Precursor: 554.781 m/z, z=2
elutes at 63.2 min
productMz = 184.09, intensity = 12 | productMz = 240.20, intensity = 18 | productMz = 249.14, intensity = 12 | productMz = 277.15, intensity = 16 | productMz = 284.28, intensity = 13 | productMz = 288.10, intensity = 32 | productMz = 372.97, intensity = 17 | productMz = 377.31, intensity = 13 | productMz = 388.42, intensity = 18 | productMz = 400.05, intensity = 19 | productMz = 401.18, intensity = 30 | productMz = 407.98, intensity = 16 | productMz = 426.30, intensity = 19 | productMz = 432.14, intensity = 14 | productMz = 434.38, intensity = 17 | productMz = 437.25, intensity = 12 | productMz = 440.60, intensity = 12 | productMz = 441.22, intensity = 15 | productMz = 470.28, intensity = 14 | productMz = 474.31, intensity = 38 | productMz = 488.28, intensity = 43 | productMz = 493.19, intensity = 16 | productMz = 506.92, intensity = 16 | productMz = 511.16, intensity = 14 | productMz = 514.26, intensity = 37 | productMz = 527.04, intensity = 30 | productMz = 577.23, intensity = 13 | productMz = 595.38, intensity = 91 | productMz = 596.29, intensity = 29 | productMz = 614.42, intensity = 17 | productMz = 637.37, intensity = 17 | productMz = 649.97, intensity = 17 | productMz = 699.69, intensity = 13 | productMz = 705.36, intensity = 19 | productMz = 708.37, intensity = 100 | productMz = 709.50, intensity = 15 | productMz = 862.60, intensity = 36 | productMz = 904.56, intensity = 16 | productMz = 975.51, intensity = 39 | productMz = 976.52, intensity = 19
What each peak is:
mz,ion
595.38,y5
708.37,y6
288.10,b3
401.18,b4
514.26,b5
862.60,b8
975.51,b9
488.28,b9 2+ or y9-H2O 2+
596.29,y5 isotope
709.50,y6 isotope
Best match: DGDILGKYID - very high
Calculated monoisotopic mass: 1107.5448 Da; Bonds covered: 5 of 9; Neutral mass: 1107.547 Da; Order not fixed by the main ion series: D1-D3, G6-Y8

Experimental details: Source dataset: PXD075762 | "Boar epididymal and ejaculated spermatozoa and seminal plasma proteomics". Species of origin: Sus scrofa domesticus. The study characterises the proteomes of boar epididymal spermatozoa, ejaculated spermatozoa and seminal plasma to identify seminal plasma proteins bound to ejaculated sperm. Pooled samples from several boars were separated by SDS-PAGE into 20 gel bands each, and each band was analysed by nanoLC-MS/MS, in technical triplicate for the sperm samples. Experimental condition: strain: Pietrain; material: epididymal spermatozoa; health: mature fertile; fraction: gel band 19; extract: SDS extraction, SDS-PAGE in-gel tryptic digest. Cleavage enzyme: trypsin. Instrument: LTQ Orbitrap Velos; fragmentation: CID. Expect fragment mass errors of up to 0.5 m/z.